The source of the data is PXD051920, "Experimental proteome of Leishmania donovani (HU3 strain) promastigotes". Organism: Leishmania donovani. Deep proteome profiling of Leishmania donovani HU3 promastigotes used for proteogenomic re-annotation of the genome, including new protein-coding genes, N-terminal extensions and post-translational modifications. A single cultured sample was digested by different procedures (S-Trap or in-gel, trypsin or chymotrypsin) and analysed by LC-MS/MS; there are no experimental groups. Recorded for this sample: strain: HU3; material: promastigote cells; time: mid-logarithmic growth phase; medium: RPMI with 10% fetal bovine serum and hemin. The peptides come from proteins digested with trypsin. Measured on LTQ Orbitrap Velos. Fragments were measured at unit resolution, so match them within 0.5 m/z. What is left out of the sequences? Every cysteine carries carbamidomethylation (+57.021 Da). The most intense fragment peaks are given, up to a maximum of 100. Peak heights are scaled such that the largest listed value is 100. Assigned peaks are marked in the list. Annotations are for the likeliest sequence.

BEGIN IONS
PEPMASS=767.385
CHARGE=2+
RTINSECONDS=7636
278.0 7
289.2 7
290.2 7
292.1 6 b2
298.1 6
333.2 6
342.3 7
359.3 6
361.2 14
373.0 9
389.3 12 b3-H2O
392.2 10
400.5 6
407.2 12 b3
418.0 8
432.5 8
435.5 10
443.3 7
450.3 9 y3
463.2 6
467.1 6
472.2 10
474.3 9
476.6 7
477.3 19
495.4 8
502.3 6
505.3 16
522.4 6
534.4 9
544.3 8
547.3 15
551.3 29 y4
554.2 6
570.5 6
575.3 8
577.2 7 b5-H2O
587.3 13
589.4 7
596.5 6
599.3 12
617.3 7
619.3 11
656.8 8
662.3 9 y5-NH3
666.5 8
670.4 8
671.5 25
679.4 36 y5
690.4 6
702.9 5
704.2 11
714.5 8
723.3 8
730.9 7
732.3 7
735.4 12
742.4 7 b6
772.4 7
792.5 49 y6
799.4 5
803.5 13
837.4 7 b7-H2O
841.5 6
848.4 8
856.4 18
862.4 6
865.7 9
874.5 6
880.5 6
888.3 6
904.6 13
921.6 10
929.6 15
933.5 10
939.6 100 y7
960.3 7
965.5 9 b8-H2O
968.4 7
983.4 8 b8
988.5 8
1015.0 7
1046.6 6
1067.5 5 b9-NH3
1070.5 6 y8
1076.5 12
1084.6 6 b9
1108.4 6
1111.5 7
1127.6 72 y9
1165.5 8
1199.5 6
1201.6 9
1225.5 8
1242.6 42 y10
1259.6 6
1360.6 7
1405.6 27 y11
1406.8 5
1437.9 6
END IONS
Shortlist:
1. KYDGMFLQTFQR | 99%
Chemical formula: C70H104N18O19S
Theoretical neutral mass: 1532.7446 Da
Explained intensity: 40%
Backbone bonds with an ion: 9 of 11
Measured neutral mass: 1532.755 Da